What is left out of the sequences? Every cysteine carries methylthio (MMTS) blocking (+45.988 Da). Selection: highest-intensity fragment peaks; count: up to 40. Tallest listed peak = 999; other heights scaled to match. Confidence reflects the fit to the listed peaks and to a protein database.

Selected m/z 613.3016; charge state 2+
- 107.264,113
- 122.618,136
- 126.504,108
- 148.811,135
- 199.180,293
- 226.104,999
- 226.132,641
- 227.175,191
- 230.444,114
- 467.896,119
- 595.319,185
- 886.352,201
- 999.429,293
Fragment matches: {"a2": 199.180, "b2": 227.175, "y8": 886.352, "y9": 999.429}
First choice: ILLAGCPSYDK
Posterior probability: 60%
Measured neutral mass: 1224.589 Da

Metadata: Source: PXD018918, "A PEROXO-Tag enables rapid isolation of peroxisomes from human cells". Sample from Homo sapiens. S-Trap digestion with trypsin; pooled whole-cell or IP peptides fractionated by basic reversed-phase HPLC; nano-LC on C18 with Q Exactive HF-X, top-20 data-dependent acquisition for spectral libraries. The protein sample was treated with trypsin for digestion. Acquisition was done on Q Exactive HF-X.